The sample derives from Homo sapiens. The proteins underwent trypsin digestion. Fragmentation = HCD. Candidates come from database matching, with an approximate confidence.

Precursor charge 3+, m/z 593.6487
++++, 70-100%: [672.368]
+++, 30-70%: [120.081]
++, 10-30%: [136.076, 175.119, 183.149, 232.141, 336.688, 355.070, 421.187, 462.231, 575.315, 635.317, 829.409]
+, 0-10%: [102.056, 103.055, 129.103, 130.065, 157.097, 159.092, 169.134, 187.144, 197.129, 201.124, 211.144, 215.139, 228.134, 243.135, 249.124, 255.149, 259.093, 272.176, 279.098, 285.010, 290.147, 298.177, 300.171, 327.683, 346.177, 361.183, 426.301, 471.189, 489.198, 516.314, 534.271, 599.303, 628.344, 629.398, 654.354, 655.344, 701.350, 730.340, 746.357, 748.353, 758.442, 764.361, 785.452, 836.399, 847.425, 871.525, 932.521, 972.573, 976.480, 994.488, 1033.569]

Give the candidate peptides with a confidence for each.
  VGAIEEFTFLPLTEGR [0.99]

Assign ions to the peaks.
y6+ at 672.368, immonium F at 120.081, y4+ at 462.231, y6++ at 336.688, y1+ at 175.119, y5+ at 575.315, int. LP-CO at 183.149, y2+ at 232.141, b8-H2O+ at 829.409, int. LT-CO at 187.144, int. LP at 211.144, int. LT at 215.139, y6-H2O++ at 327.683, immonium E at 102.056, b9-H2O+ at 976.480, b3+ at 228.134, b2+ at 157.097, y7+ at 785.452, y8+ at 932.521, y11++ at 655.344, y3+ at 361.183, y6-H2O+ at 654.354, a2+ at 129.103, int. IE at 243.135, int. LT-H2O at 197.129, b6+ at 599.303, y9+ at 1033.569, b9+ at 994.488, int. EE at 259.093, int. FT at 249.124, b8+ at 847.425
Probably mixed in: WLYSLYDAETLMDR, 3+, precursor 592.61. Ions: y2+ at 290.147, b2+ at 300.171, y3+ at 421.187, y4+ at 534.271, y5+ at 635.317, y6+ at 764.361